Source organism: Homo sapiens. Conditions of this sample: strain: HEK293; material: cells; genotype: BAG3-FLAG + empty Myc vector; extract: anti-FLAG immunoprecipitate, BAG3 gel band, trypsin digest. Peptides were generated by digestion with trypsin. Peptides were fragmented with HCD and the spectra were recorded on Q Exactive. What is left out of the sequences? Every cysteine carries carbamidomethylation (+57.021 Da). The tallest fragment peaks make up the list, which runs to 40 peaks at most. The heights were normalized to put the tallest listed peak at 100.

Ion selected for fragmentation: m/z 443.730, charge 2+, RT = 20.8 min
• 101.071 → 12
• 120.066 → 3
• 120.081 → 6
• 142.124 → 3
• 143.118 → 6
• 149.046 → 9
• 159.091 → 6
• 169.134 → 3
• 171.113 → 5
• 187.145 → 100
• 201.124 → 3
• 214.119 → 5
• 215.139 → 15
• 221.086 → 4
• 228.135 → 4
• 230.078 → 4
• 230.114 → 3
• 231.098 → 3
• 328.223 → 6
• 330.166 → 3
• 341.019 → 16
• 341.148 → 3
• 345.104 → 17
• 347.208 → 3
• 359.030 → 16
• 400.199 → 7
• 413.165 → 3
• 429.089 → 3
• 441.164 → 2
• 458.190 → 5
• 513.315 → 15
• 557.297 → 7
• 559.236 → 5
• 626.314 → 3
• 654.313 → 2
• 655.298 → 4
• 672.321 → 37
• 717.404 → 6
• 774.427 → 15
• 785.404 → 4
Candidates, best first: no confident match